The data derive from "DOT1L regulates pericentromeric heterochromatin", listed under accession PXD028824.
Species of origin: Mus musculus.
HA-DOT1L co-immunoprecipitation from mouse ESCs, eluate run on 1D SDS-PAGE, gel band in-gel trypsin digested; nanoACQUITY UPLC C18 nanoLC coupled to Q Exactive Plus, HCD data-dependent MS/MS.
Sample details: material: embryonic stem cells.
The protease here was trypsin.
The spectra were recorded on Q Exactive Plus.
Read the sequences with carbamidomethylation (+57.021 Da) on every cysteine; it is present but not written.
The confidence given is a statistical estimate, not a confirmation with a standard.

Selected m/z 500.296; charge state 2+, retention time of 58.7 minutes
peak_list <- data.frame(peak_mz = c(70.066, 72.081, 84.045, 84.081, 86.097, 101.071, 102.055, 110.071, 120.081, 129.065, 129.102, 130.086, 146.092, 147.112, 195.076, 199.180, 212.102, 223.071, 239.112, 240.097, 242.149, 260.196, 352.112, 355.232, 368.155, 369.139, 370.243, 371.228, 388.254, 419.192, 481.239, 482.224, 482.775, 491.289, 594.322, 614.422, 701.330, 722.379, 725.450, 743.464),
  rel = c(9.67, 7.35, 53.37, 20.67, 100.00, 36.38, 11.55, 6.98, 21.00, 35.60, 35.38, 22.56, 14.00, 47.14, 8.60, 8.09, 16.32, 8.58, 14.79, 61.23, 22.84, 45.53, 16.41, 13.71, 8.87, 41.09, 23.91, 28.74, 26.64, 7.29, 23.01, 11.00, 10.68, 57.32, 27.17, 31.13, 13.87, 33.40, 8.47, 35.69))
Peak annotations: 86.097: imm L/I | 240.097: b2-NH3 | 491.289: prec-H2O^2+ | 84.045: imm E-H2O | 147.112: y1 | 260.196: y2 | 369.139: b3-NH3 | 101.071: a1 | 743.464: y6 | 129.102: y1-H2O | 722.379: b6-H2O | 614.422: y5 | 371.228: y3-NH3 | 594.322: b5-H2O | 388.254: y3 | 370.243: y3-H2O | 481.239: b4-H2O | 242.149: internal LQ | 130.086: y1-NH3 | 84.081: imm K-NH3 | 239.112: b2-H2O | 355.232: internal LLQ | 102.055: imm E | 482.224: b4-NH3 | 368.155: b3-H2O | 725.450: y6-H2O
Suggested sequence: QQELLQLK
Assignment confidence: 0.99
Modifications: none
Calculated mass: 998.5760 Da
Intensity explained: 82%
Bonds covered: 5 of 7
Precursor neutral mass: 998.577 Da
Stretches of unproven order: none